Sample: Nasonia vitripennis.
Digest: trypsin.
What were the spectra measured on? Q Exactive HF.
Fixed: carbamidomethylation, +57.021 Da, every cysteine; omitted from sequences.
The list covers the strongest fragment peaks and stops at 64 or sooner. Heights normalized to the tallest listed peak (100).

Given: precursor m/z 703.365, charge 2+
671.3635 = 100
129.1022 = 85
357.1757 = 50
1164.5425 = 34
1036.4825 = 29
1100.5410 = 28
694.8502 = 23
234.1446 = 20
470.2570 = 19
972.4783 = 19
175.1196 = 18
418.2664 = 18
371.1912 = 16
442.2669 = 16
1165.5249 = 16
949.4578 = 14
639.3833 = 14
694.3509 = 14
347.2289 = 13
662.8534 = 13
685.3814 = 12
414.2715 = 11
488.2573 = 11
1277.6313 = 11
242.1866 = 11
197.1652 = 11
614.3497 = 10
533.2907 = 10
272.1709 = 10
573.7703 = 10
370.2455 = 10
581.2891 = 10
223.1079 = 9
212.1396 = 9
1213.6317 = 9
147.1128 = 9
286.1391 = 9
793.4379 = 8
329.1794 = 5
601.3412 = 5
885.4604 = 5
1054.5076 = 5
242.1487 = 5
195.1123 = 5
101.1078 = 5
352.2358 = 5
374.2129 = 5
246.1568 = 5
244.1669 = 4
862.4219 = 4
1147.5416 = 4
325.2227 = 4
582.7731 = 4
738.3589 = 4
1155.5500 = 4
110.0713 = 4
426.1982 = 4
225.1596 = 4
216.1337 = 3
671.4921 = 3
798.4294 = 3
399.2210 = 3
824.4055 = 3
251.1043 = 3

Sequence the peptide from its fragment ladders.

The precursor's neutral mass is 1404.715 Da, given m/z 703.365 and charge 2+.

y series, read from the C-terminus, beginning at water plus a proton (19.018):
y1 175.1196: +156.1018 = R
y2 246.1568: +71.0372 = A
y3 374.2129: +128.0561 = Q
y4 488.2573: +114.0444 = N
y5 601.3412: +113.0839 = L/I
y7 862.4219: +261.0807 = a mass that would fit C(+57.02) + T, or M(+15.99) + N
y8 949.4578: +87.0359 = S
y9 1036.4825: +87.0247 = S
y10 1164.5425: +128.0600 = Q
y11 1277.6313: +113.0888 = L/I
From the last y ion up to MH+: 128.09 = K

b ladder, read from the N-terminal end, beginning with a proton (1.007):
b2 242.1866: +241.1793 = a mass that would fit K + L/I
b3 370.2455: +128.0589 = Q

Sequence with mass gaps: KLQSS<261.0807>LNQAR. Mass does not tell L from I, so L stands for either.

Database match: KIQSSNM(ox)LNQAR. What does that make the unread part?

261.0807: NM(ox), 261.078 by calculation
Calculated mass 1404.714 Da; observed 1404.715 Da.

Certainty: confident
Peak annotations: [(101.1078, "a_1"), (175.1196, "y_1"), (225.1596, "b_2-NH3"), (242.1866, "b_2"), (246.1568, "y_2"), (329.1794, "int(IQS)"), (352.2358, "b_3-H2O"), (370.2455, "b_3"), (374.2129, "y_3"), (488.2573, "y_4"), (573.7703, "y_10-H2O++"), (582.7731, "y_10++"), (601.3412, "y_5"), (671.3635, "precursor-CH4SO++"), (694.3509, "precursor-H2O++"), (694.8502, "precursor-NH3++"), (862.4219, "y_7"), (885.4604, "y_8-CH4SO"), (949.4578, "y_8"), (1036.4825, "y_9"), (1100.5410, "y_10-CH4SO"), (1164.5425, "y_10"), (1213.6317, "y_11-CH4SO"), (1277.6313, "y_11")]